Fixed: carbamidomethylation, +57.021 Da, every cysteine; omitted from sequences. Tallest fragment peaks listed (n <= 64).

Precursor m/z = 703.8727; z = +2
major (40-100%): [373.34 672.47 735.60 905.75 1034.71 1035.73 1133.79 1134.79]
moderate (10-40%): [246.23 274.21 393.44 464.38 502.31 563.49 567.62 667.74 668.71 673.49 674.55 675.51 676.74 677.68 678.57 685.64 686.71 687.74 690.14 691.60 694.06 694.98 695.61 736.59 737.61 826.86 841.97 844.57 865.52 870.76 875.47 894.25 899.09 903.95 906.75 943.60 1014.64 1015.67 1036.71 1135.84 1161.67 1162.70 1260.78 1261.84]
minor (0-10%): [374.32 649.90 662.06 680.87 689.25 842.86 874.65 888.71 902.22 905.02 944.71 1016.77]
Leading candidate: CLVEK[Acetyl]GDVAFVK, probability 0.90
Molecular formula: C63H103N15O19S | Theoretical neutral mass: 1405.7275 Da | Error: +2.4 ppm | Cleavages seen: 10 of 11
Annotated peaks: 735.60 [y7], 1034.71 [y9], 1133.79 [y10], 1035.73 [y9 M+1], 373.34 [b3], 905.75 [y8], 672.47 [b5], 1134.79 [y10 M+1], 736.59 [y7 M+1], 694.98 [parent-H2O++], 567.62 [y10++], 246.23 [a2 or y2], 464.38 [y4], 906.75 [y8 M+1], 274.21 [b2], 1260.78 [b11], 1161.67 [b10], 1014.64 [b9], 502.31 [b4], 393.44 [y3], 943.60 [b8], 673.49 [b5 M+1], 678.57 [y6], 563.49 [y5], 1261.84 [b11 M+1], 844.57 [b7], 1015.67 [b9 M+1], 1162.70 [b10 M+1], 944.71 [b8 M+1], 374.32 [b3 M+1], 888.71 [y8-NH3]

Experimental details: Origin (species): Homo sapiens. The sample: material: carotid atherosclerotic plaque tissue; clinical group: carotid atherosclerosis; method: SDS-PAGE in-gel tryptic digest, label-free LC-MS/MS; fraction: gel band 7. Enzymatic digestion was performed using trypsin. The experiment used CID for fragmentation. Fragment masses are of low resolution, good to about 0.5 m/z.